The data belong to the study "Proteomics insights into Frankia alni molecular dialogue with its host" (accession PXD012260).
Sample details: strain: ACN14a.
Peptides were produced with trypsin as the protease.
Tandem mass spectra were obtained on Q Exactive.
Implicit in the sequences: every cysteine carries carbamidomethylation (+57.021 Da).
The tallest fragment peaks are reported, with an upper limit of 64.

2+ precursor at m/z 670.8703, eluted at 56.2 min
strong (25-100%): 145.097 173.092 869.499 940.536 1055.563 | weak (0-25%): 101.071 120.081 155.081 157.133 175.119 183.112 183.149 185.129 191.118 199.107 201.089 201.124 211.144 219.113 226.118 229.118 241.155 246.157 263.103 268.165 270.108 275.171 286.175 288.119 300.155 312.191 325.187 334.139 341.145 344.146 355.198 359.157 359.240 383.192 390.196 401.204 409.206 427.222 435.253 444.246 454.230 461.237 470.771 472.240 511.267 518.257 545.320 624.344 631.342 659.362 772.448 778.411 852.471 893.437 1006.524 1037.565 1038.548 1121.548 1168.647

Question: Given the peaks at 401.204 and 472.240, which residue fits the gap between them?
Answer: Between the peaks lies a gap of 71.036, matching alanine (A), for which the residue mass is 71.037.

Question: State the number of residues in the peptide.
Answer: The peptide is 12 residues long.

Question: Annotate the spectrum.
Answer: 175.119 = y1 | 246.157 = y2 | 359.240 = y3 | 545.320 = y4 | 659.362 = y5 | 772.448 = y6 | 869.499 = y7 | 435.253 = y7^2+ | 940.536 = y8 | 470.771 = y8^2+ | 1055.563 = y9 | 1168.647 = y10 | 173.092 = b2 | 286.175 = b3 | 401.204 = b4 | 472.240 = b5 | 852.471 = y7-17 | 155.081 = b2-18 | 268.165 = b3-18 | 383.192 = b4-18 | 454.230 = b5-18 | 778.411 = b8-18 | 145.097 = a2 | 444.246 = a5 | 157.133 = AL-28 internal | 183.149 = PL-28 internal | 185.129 = AL internal | 201.124 = LD-28 internal | 211.144 = PL internal | 229.118 = LD internal | 300.155 = ALD internal | 325.187 = PLN internal | 511.267 = PLNW internal

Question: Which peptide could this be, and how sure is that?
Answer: TALDAPLNWIAR
Estimated confidence: 0.99